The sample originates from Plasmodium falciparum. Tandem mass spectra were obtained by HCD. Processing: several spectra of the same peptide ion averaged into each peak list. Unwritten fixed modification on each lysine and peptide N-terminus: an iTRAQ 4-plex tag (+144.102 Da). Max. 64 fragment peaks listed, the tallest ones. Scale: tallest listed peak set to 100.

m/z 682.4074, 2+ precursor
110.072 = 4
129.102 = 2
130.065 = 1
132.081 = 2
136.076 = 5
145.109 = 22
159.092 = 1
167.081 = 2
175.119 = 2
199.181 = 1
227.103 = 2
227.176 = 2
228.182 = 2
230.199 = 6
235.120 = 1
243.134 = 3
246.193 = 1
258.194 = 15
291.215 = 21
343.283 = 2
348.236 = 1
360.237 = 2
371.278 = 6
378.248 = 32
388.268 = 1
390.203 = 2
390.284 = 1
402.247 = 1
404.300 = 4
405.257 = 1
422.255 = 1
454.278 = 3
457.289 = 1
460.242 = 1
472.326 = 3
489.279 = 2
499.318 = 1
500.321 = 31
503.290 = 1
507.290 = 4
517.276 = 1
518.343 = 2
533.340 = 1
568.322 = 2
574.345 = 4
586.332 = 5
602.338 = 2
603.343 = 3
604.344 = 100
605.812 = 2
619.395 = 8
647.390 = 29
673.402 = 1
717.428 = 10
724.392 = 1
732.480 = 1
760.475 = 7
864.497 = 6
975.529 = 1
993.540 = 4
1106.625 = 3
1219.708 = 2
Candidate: LIEFIPESK (prob. 99%)
Modified residues: only the fixed ones
Share of listed intensity explained: 84%
Interpreted peaks:
604.344	y4
378.248	y2
500.321	b3
647.390	b4
145.109	intact tag
291.215	y1
258.194	b1
717.428	y5
619.395	a4
760.475	b5
864.497	y6
371.278	b2
230.199	a1
586.332	y4-H2O
993.540	y7
507.290	y3
472.326	a3
243.134	internal-IE
1106.625	y8
489.279	y3-H2O
390.203	internal-IEF
360.237	y2-H2O
227.103	internal-PE
343.283	a2
732.480	a5
503.290	internal-IEFI
975.529	y7-H2O
673.402	precursor-H2O++